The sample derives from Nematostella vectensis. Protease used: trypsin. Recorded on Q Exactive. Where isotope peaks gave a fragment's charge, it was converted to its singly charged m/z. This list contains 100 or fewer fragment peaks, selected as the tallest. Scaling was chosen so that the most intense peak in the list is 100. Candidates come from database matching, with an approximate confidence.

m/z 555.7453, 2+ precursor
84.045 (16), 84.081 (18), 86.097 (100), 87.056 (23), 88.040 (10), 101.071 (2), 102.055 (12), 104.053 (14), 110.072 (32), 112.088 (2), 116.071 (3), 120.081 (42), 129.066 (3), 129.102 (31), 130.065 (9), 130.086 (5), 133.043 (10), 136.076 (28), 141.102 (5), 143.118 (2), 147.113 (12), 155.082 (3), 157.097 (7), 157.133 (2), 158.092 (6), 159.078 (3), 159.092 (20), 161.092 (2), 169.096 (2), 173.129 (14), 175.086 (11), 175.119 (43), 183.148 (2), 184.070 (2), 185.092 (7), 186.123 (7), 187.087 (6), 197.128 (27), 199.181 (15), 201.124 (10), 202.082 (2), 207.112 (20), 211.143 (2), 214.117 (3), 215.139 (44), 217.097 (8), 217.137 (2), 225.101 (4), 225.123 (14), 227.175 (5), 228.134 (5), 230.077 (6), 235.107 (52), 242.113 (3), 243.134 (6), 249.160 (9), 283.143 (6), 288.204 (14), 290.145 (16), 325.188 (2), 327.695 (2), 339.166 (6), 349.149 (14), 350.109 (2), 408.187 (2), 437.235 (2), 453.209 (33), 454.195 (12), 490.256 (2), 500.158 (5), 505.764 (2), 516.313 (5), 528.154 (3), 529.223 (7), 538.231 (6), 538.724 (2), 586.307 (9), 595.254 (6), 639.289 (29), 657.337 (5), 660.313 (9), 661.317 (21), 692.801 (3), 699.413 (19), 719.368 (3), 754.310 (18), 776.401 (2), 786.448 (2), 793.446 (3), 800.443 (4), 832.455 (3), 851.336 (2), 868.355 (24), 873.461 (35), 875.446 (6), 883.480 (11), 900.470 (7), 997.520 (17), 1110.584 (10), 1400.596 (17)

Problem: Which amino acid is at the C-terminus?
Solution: The residue is arginine (R).

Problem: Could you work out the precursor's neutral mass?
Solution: (m/z − 1.00728) × 2 = 1109.476 Da.

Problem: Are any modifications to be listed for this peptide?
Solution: Negative.

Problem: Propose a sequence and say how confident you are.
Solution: ELNDWYDR
Probability: 99%
Runners-up: none found

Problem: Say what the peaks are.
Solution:
84.045	immonium E-H2O
86.097	immonium L/I
87.056	immonium N
88.040	immonium D
102.055	a1
112.088	immonium R-NH3
136.076	immonium Y
158.092	y1-NH3
159.092	immonium W
175.119	y1
215.139	a2
225.123	b2-H2O
243.134	b2
290.145	y2
339.166	b3-H2O
453.209	y3
454.195	b4-H2O
639.289	y4
754.310	y5
851.336	y6-NH3
868.355	y6

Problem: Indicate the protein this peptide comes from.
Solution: Clathrin light chain (NEMVEDRAFT_v1g175828, A7SZR4), residues 120 to 127.

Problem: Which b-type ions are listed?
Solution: b2.

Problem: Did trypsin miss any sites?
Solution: The peptide contains none.

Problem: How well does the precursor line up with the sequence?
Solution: Compared with the calculated m/z (555.7462), the error amounts to -1.6 ppm.